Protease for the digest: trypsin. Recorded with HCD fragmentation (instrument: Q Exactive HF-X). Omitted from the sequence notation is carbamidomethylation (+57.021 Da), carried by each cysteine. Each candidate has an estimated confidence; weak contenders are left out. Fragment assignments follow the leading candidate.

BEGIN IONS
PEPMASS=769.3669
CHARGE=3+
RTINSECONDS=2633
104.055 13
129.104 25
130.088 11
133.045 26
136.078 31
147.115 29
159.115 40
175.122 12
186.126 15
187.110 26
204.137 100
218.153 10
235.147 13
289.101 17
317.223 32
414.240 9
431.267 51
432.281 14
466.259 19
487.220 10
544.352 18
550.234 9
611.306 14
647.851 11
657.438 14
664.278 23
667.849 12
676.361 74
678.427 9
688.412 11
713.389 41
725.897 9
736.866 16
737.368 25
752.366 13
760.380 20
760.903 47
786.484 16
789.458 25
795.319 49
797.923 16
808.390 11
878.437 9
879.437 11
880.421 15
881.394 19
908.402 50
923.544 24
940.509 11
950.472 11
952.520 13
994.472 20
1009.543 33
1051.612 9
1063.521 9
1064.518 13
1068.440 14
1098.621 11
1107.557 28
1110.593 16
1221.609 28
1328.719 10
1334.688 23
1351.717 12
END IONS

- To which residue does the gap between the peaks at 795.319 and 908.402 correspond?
  Between the peaks lies a gap of 113.083, matching leucine or isoleucine (L/I), for which the residue mass is 113.084.

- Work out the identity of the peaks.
  b7 (908.402), b6 (795.319), y10 (1009.543), Imm-Y (136.078), y1 (147.115), Imm-C(cam) (133.045), y8 (789.458), y1-H2O (129.104), b5 (664.278), y11 (1110.593), b8 (1068.440), y4 (432.281), y9 (952.520), Imm-M (104.055), y7 (688.412), y1-NH3 (130.088), y2 (218.153), b4 (550.234)

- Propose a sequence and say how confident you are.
  RYDDNMLCQTGYTNAATLAK - confident, 99%